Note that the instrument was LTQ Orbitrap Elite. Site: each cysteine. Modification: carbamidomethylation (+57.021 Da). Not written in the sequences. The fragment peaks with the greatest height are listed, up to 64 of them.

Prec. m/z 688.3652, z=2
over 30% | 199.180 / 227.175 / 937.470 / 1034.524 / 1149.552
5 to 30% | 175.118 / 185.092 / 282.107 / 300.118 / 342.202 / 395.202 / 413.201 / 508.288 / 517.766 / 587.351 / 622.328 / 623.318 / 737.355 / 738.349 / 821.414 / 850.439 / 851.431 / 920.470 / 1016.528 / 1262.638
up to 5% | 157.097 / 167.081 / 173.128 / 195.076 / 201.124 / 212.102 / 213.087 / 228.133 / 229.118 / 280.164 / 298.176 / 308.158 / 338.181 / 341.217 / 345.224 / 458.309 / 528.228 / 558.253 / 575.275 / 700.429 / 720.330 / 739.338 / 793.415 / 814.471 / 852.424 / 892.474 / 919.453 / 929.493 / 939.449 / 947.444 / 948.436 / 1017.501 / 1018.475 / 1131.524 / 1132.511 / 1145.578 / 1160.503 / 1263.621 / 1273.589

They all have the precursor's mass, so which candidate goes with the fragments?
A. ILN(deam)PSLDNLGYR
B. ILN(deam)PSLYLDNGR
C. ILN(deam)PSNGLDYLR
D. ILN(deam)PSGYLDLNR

A
Matched b and y ion counts: 15 for A, 11 for B, 10 for C and 11 for D.

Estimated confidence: 99%
What each peak is:
1034.524: y9+
199.180: a2+
1149.552: y10+
227.175: b2+
937.470: y8+
737.355: y6+
622.328: y5+
517.766: y9++
508.288: y4+
850.439: y7+
395.202: y3+
185.092: internal PS
738.349: y6+ iso1
342.202: b3+
851.431: y7+ iso1
175.118: y1+
282.107: internal N(deam)PS-H2O
1262.638: y11+
300.118: internal N(deam)PS
413.201: internal LN(deam)PS
157.097: internal PS-CO
1017.501: y9-NH3+
338.181: y2+
228.133: internal NL
229.118: internal LN(deam)
201.124: internal SL
213.087: internal N(deam)P
173.128: internal SL-CO
167.081: internal PS-H2O
919.453: y8-H2O+
298.176: internal PSL
720.330: y6-NH3+
852.424: y7+ iso2
280.164: internal PSL-H2O
575.275: y10++
1263.621: y11+ iso1